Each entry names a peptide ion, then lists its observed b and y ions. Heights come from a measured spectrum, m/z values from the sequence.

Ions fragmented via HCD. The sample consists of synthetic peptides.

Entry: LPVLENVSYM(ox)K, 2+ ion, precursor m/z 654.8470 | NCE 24
147.113,3% y1+;
211.144,18% b2+;
294.148,5% y2+;
310.213,23% b3+;
423.297,9% b4+;
457.212,5% y3+;
544.244,14% y4+;
549.779,5% y9++;
552.339,8% b5+;
598.305,100% y10++;
643.312,3% y5+;
666.382,3% b6+;
757.355,11% y6+;
765.451,5% b7+;
852.483,3% b8+;
886.398,26% y7+;
999.482,32% y8+;
1015.546,2% b9+;
1098.550,22% y9+;
1162.581,2% b10+;
1195.603,6% y10+

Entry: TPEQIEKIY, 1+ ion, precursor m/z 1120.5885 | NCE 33
199.108,12% b2+;
328.150,13% b3+;
423.260,14% y3+;
456.209,100% b4+;
569.293,64% b5+;
665.387,5% y5+;
698.336,52% b6+;
793.445,4% y6+;
826.430,50% b7+;
922.488,6% y7+;
939.515,59% b8+;
1019.541,4% y8+

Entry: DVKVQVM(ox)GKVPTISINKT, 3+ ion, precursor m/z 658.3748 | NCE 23
437.256,25% y8++;
550.810,100% b10++;
815.963,25% y15++;
873.504,75% y8+

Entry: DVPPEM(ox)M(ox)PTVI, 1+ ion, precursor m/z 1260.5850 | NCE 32
215.103,2% b2+;
231.170,4% y2+;
429.271,18% y4+;
576.306,5% y5+;
685.286,5% b6+;
723.342,4% y6+;
832.322,9% b7+;
949.437,4% y8+;
1030.422,4% b9+;
1046.490,100% y9+

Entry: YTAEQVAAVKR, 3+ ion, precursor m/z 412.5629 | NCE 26
175.119,7% y1+;
237.163,3% y4++;
265.118,23% b2+;
272.682,6% y5++;
303.214,6% y2+;
322.216,4% y6++;
386.245,17% y7++;
402.282,9% y3+;
450.767,23% y8++;
465.198,2% b4+;
473.319,24% y4+;
486.285,100% y9++;
536.809,62% y10++;
544.357,41% y5+;
593.257,4% b5+;
643.425,16% y6+;
692.325,1% b6+;
771.484,10% y7+;
900.526,4% y8+

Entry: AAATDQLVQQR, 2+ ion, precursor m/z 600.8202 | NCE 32
143.081,66% b2+;
175.119,20% y1+;
214.119,28% b3+;
303.178,26% y2+;
315.166,11% b4+;
386.227,2% y6++;
430.193,5% b5+;
431.236,80% y3+;
494.265,2% y8++;
529.783,1% y9++;
530.305,100% y4+;
558.252,4% b6+;
643.389,72% y5+;
671.336,6% b7+;
770.404,2% b8+;
771.447,64% y6+;
886.474,77% y7+;
987.522,55% y8+;
1058.559,27% y9+;
1129.596,1% y10+